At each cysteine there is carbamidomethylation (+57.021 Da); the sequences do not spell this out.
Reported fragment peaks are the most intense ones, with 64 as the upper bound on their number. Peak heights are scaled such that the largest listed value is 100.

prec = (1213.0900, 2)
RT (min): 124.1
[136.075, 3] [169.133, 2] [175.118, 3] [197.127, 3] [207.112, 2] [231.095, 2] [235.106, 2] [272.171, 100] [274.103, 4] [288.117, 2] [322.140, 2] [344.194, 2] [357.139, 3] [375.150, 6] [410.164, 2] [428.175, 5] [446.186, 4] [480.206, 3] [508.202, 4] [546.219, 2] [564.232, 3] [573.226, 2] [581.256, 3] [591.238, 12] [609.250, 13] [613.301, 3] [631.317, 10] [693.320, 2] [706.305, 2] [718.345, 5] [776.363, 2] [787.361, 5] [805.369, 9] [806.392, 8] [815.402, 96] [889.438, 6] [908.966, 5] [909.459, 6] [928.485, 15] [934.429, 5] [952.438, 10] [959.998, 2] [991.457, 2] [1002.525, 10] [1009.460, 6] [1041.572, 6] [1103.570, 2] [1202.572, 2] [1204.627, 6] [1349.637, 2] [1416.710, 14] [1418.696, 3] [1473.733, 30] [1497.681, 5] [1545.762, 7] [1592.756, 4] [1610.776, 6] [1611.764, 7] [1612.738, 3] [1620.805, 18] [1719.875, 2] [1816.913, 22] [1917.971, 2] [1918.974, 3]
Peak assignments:
  272.171 y2
  815.402 y7
  1473.733 y13
  1816.913 y16
  1620.805 y14
  928.485 y8
  1416.710 y12
  609.250 b6
  591.238 b6-H2O
  631.317 y5
  952.438 b9
  805.369 b8
  1204.627 y10
  1610.776 b15
  1009.460 b10
  375.150 internal SGET
  909.459 y16^2 M+1
  1041.572 y9
  934.429 b9-H2O
  718.345 y6
  1497.681 b14
  787.361 b8-H2O
  908.966 y16^2
  508.202 b5
  274.103 internal SGE
  1592.756 b15-H2O
  197.127 internal PV
  581.256 a6
  613.301 y5-H2O
  175.118 y1
  1918.974 y17 M+1
  480.206 a5
  136.075 imm. Y
  169.133 internal PV-CO
  235.106 b2
  706.305 b7
  1719.875 y15
  991.457 b10-H2O
  207.112 a2
  344.194 internal PVF
  322.140 b3
  288.117 internal GET
  231.095 internal ET
  1917.971 y17
Candidate: AYSGETPVFGPDYLIPSPFDPR, 0.99
Modifications: none
Calculated mass: 2424.1638 Da
Matched intensity: 85%
Cleavages seen: 16 of 21
Stretches of unproven order: A1-Y2, G4-E5, P11-D12, P18-D20

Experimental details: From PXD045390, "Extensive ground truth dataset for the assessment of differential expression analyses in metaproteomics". Peptides were generated by digestion with trypsin. Instrument used: Orbitrap Exploris 480. Fragmentation used: HCD.